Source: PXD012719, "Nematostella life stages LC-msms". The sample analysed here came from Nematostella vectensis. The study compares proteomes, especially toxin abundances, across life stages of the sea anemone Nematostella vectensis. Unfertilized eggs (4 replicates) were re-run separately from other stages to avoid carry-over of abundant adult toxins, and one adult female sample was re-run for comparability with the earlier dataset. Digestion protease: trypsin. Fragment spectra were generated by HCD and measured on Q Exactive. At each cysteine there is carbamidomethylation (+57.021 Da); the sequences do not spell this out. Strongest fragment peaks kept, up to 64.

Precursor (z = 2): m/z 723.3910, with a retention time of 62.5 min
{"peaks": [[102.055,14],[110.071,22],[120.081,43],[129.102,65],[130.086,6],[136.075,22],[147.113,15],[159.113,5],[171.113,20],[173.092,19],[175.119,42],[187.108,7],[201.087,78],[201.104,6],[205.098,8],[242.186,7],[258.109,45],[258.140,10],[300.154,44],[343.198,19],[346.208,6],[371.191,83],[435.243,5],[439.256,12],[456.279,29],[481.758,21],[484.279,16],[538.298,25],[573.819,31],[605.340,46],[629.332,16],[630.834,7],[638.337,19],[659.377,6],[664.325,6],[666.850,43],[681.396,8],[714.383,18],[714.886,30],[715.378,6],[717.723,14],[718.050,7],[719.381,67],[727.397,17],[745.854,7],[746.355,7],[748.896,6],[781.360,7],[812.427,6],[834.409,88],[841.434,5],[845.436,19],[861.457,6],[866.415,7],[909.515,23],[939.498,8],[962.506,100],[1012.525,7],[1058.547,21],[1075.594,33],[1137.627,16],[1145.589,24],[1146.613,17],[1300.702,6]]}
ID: LGEALKDNPGYLR
Confidence in the match: 99%
Modifications: none; Molecular formula: C64H104N18O20; Precursor error: +0.0 ppm; Explained intensity: 72%; Backbone bonds with an ion: 9 of 12; Protein match: Prohibitin (NEMVEDRAFT_v1g242223, A7S1L7); Neutral mass: 1444.767 Da; Termini: one end was not made by the enzyme; Residues whose order the peaks leave open: P9-L12
Assignments:
immonium E	102.06
immonium Y	136.08
b2	171.11
int. EA-CO	173.09
y1	175.12
int. EA	201.09
int. LK	242.19
int. GEA	258.11
b3	300.15
a4	343.20
b4	371.19
a5	456.28
y8++	481.76
b5	484.28
y9++	538.30
y10++	573.82
y5	605.34
y11-H2O++	629.33
y11++	638.34
y12++	666.85
precursor-H2O++	714.38
precursor-NH3++	714.89
y6	719.38
b7	727.40
y7	834.41
b8	841.43
y8	962.51
y9-NH3	1058.55
y9	1075.59
y10	1146.61